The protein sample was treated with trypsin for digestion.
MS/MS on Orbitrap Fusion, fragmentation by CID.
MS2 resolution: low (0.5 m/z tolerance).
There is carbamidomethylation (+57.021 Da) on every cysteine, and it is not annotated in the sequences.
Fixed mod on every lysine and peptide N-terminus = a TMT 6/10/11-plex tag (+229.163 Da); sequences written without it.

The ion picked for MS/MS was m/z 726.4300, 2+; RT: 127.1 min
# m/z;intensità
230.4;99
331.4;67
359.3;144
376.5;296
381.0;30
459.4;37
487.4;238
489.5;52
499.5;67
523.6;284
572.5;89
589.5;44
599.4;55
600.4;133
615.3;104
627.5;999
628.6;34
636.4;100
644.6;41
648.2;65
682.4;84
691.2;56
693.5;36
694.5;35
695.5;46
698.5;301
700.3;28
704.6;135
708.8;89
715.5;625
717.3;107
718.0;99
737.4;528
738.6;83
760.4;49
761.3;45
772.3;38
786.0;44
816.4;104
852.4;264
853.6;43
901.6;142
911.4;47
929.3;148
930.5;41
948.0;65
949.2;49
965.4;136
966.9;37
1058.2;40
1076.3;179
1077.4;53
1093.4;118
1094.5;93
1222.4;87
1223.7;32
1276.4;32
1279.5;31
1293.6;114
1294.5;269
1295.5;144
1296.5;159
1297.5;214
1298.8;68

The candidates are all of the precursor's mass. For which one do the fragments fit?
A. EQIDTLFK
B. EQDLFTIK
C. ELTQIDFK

EQIDTLFK, choice A. Matched b and y ions: 14 for A, 9 for B and 6 for C.

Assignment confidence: high, 99%
Peak annotations:
m/z 376.5: y1
m/z 636.4: y3
m/z 737.4: y4
m/z 852.4: y5
m/z 965.4: y6
m/z 359.3: b1
m/z 487.4: b2
m/z 600.4: b3
m/z 715.5: b4
m/z 816.4: b5
m/z 929.3: b6
m/z 911.4: b6-H2O
m/z 331.4: a1
m/z 459.4: a2
m/z 572.5: a3
m/z 901.6: a6
m/z 717.3: precursor-H2O++
m/z 738.6: y4 13C
m/z 930.5: b6 13C